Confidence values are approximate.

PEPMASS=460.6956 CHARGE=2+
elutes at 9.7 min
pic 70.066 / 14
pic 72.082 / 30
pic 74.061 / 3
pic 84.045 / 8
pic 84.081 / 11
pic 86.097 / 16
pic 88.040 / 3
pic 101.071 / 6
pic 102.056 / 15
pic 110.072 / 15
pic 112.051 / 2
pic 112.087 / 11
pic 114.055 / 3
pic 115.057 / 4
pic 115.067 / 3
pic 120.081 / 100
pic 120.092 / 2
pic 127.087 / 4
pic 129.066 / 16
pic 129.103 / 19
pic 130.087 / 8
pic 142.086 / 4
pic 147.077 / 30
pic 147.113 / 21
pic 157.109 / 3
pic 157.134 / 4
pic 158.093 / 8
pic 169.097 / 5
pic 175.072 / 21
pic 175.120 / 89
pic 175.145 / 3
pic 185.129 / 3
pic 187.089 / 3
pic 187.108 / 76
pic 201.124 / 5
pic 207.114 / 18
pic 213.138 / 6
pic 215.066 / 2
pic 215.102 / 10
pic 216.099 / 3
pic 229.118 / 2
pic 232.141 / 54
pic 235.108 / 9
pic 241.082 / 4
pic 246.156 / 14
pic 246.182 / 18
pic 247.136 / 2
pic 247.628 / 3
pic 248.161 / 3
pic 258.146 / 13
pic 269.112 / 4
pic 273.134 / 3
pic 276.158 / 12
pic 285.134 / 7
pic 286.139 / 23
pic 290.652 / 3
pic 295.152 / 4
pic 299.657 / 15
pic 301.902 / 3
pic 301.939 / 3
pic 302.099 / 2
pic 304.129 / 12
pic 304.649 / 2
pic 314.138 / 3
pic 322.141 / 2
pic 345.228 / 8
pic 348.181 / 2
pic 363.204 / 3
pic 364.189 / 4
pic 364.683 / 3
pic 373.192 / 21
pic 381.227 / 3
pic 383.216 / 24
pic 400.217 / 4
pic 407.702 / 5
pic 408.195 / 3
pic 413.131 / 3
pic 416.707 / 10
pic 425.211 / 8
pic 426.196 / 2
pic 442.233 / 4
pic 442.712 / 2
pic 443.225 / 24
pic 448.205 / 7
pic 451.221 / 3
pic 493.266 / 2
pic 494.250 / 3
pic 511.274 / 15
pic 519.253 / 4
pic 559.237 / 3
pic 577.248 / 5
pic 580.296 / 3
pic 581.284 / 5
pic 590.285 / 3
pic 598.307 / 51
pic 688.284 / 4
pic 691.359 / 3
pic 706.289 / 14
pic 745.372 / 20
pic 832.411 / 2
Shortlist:
1. DVEEGDEK (confidence 98%)
Modified residues: none; Calculated monoisotopic mass: 919.3771 Da; Precursor mass error: -0.5 ppm; Matched intensity: 23%; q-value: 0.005; Protein: Ribosome maturation protein SBDS (SBDS, Q9Y3A5); Position in protein: 241-248; Precursor neutral mass: 919.377 Da; Residues whose order the peaks leave open: D1-V2, G5-D6
Annotated peaks:
* 72.082 = V immonium
* 84.045 = E-H2O immonium
* 84.081 = K-NH3 immonium
* 88.040 = a(1)
* 102.056 = E immonium
* 129.103 = y(1)-H2O
* 130.087 = y(1)-NH3
* 147.113 = y(1)
* 187.108 = a(2)
* 215.102 = b(2)
* 258.146 = y(2)-H2O
* 276.158 = y(2)
* 448.205 = y(4)
* 559.237 = y(5)-H2O
* 577.248 = y(5)
* 688.284 = y(6)-H2O
* 706.289 = y(6)
Further peaks fit a co-eluting peptide: SSFSQHAR (2+), giving b(2) 175.072, y(1) 175.120, y(2) 246.156, b(3) 322.141, y(3) 383.216, y(4) 511.274, y(5) 598.307, y(6) 745.372, y(7) 832.411

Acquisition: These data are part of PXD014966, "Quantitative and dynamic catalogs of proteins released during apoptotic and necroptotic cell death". organism=Homo sapiens. Conditions of this sample: time: 3 h; method: label-free. Protein digestion was performed with trypsin. Ion dissociation was performed by HCD.